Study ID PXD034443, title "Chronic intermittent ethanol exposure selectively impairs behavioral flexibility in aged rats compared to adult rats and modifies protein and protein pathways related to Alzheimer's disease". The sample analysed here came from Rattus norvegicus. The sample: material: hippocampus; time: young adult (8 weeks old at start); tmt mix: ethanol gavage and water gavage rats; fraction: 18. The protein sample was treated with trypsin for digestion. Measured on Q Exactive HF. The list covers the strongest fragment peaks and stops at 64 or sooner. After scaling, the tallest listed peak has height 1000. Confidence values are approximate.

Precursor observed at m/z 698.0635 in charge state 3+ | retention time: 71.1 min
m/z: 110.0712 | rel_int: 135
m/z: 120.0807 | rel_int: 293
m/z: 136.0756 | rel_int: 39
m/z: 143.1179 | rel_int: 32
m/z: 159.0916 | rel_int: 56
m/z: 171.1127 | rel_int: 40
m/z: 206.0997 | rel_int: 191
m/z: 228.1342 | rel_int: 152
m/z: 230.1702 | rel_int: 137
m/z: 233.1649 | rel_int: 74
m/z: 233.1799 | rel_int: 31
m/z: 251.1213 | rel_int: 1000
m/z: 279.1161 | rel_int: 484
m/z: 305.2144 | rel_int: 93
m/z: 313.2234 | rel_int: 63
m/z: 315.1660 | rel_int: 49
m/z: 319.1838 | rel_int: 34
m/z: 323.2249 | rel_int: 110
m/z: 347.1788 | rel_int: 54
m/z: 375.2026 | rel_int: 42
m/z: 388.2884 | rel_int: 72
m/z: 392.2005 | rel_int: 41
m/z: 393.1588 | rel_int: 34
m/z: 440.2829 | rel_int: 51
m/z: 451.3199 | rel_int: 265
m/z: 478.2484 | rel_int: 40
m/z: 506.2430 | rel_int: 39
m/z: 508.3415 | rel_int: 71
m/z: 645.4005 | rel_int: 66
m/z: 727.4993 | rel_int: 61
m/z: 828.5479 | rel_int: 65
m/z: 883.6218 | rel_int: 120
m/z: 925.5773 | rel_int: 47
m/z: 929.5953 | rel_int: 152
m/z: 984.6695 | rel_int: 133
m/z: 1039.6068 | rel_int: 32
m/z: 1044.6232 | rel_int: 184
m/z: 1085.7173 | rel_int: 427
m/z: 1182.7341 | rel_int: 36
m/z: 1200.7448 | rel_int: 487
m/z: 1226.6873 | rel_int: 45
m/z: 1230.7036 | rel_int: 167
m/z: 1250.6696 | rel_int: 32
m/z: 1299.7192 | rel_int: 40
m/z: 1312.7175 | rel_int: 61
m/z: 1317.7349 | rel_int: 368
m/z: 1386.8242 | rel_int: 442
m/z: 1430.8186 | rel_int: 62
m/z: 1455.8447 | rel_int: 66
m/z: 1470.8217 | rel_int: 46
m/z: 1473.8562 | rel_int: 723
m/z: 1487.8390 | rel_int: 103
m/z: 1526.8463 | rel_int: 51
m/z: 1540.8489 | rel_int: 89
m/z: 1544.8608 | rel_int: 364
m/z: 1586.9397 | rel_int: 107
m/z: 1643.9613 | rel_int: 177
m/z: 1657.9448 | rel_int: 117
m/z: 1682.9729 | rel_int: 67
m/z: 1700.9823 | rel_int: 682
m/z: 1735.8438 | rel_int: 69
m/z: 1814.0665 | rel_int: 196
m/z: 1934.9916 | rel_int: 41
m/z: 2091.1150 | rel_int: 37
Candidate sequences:
1) MFIGGLSWDTTK[TMTpro]K[TMTpro]	99%
PTMs: a TMTpro tag on K12 and a TMTpro tag on K13
Elemental formula: C84[13C]14H156N18[15N]4O25S
Matched intensity: 65%
Backbone bonds with an ion: 11 of 12
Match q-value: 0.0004
Observed mass: 2091.169 Da
Labelled peaks: imm F 120.08, int. IG-CO 143.12, imm W 159.09, int. IG 171.11, int. IGG 228.13, a2 251.12, b2 279.12, whole tag 305.21, int. GGLS 315.17, int. FIGG 375.20, b3 392.20, y1 451.32, a5 478.25, b5 506.24, y2 883.62, y3 984.67, y4 1085.72, y5-H2O 1182.73, y5 1200.74, y6 1386.82, y7-H2O 1455.84, y7 1473.86, y8 1586.94, y9 1643.96, y10-H2O 1682.97, y10 1700.98, y11 1814.07